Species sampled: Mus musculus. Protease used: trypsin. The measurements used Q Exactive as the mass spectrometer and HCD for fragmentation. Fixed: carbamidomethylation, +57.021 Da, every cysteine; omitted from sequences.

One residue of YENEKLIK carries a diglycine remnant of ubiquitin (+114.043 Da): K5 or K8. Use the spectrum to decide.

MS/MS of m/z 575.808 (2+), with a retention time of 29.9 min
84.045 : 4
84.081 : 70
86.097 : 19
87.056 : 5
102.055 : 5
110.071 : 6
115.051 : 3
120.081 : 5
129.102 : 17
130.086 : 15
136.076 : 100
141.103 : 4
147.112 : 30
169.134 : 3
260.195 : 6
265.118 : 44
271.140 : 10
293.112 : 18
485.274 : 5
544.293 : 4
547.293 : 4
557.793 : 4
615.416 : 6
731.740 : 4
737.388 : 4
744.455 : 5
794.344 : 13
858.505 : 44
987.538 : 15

Judged by y1 at 147.112 and y2 at 260.195, the fit is to K5 and not to K8. YENEK(+114.04)LIK, with K5 as the site.

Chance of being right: 99%
Annotated peaks:
imm E-H2O: 84.045
imm K-NH3: 84.081
imm L/I: 86.097
imm N: 87.056
imm E: 102.055
y1-H2O: 129.102
y1-NH3: 130.086
imm Y: 136.076
y1: 147.112
y2: 260.195
a2: 265.118
b2: 293.112
y7-H2O++: 485.274
y4: 615.416
y5: 744.455
y6: 858.505
y7: 987.538